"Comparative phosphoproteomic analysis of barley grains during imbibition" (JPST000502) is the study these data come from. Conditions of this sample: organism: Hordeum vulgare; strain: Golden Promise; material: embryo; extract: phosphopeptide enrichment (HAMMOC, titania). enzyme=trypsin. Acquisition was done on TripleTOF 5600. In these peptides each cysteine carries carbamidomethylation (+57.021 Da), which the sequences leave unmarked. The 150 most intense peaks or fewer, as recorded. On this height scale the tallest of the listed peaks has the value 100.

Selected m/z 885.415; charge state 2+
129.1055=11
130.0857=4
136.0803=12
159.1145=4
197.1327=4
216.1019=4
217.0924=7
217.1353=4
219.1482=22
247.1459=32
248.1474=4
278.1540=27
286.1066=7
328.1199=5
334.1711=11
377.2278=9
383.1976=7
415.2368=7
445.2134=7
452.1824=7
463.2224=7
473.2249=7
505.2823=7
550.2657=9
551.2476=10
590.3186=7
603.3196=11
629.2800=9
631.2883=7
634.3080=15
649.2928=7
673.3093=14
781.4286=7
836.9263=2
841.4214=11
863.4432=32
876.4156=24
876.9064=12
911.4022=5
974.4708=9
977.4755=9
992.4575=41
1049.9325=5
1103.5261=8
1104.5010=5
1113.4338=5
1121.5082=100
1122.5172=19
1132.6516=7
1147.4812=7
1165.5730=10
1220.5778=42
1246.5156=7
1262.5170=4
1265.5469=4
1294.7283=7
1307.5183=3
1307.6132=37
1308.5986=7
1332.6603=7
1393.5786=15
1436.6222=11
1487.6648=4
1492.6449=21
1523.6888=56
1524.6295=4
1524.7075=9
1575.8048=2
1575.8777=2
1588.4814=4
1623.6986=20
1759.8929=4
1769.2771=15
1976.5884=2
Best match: FVSESVEEQTEQVMK
How sure: almost certain, 99%
Theoretical neutral mass: 1768.8189 Da
Backbone bonds with an ion: 11 of 14
Neutral mass: 1768.815 Da
Stretches of unproven order: F1-V2, Q9-E11
Annotation:
1121.51: y(9)
1523.69: y(13)
1220.58: y(10)
992.46: y(8)
1307.61: y(11)
247.15: b(2)
863.44: y(7)
278.15: y(2)
876.42: precursor-18^2+
219.15: a(2)
1623.70: b(14)
1122.52: y(9) isotope
876.91: precursor-17^2+
334.17: b(3)
377.23: y(3)
974.47: y(8)-18
445.21: b(4)-18
463.22: b(4)
505.28: y(4)
1104.50: y(9)-17
130.09: y(1)-17
1265.55: b(11)
248.15: b(2) isotope